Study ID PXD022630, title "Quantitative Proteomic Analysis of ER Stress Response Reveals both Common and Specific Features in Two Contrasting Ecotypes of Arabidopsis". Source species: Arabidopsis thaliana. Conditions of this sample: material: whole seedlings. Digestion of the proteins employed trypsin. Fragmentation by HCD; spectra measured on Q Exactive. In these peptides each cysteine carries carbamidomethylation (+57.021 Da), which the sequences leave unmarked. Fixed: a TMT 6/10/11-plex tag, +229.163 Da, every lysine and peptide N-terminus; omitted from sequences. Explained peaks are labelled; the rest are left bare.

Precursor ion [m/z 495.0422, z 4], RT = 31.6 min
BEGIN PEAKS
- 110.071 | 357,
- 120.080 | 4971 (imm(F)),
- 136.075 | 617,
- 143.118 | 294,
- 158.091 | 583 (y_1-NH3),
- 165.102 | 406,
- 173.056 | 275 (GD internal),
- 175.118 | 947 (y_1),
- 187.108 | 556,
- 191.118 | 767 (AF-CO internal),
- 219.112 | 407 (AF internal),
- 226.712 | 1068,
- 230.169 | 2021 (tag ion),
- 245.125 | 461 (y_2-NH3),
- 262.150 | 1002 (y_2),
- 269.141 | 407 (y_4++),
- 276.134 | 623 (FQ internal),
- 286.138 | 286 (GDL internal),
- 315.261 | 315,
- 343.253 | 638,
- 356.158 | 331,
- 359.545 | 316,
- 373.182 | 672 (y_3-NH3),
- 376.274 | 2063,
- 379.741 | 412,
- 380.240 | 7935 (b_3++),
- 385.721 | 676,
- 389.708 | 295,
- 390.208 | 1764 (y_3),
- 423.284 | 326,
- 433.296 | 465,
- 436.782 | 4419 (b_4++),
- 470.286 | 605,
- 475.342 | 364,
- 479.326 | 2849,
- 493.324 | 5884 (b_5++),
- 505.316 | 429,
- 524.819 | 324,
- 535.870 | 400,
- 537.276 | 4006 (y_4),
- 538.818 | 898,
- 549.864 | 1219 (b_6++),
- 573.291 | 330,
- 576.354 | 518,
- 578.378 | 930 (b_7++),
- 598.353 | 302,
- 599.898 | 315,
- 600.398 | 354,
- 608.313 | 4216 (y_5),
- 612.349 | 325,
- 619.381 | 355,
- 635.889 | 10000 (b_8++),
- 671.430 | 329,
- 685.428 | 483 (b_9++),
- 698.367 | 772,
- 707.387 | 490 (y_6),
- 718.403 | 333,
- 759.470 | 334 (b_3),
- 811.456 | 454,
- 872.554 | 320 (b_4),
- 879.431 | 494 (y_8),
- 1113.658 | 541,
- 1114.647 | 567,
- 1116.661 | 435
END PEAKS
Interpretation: KGDLLLGDVAFQSR, probability 99%
PTMs: only the fixed ones
Chemical formula: C83[13C]8H151N21[15N]2O25
Calculated monoisotopic mass: 1976.1461 Da
Precursor error: -3.2 ppm
Share of listed intensity explained: 73%
Bond coverage: 11 of 13
Measured neutral mass: 1976.140 Da
Residues the ladder does not order: K1-D3